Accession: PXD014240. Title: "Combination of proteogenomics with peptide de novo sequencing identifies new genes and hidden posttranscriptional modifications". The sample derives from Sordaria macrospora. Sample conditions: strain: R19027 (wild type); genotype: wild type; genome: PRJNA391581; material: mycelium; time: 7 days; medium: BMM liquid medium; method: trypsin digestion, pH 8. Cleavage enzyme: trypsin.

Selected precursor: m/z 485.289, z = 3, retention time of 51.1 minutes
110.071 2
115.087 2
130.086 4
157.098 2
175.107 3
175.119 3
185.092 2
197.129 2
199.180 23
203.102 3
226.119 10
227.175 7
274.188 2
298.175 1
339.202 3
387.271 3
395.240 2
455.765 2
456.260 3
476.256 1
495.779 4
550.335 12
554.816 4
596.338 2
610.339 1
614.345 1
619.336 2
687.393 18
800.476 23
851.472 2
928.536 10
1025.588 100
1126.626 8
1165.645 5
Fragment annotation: 110.071 (immonium H) | 175.107 (internal TT-CO) | 175.119 (y1) | 185.092 (internal TT-H2O) | 199.180 (a2) | 203.102 (internal TT) | 226.119 (internal PQ) | 227.175 (b2) | 274.188 (y2) | 339.202 (internal PQL) | 387.271 (y3) | 456.260 (y7-NH3++) | 550.335 (y4) | 554.816 (y9-H2O++) | 614.345 (y10++) | 687.393 (y5) | 800.476 (y6) | 928.536 (y7) | 1025.588 (y8) | 1126.626 (y9)
Interpretation: ILTTPQLHYLVR, 99%
Chemical formula: C68H112N18O17
Monoisotopic mass: 1452.8453 Da
Share of listed intensity explained: 88%
Protein: Phosphoacetylglucosamine mutase (SMACR_05188, A0A8S8ZSI7)
Position in protein: 163-174
Taxon: Sordaria macrospora
Measured neutral mass: 1452.845 Da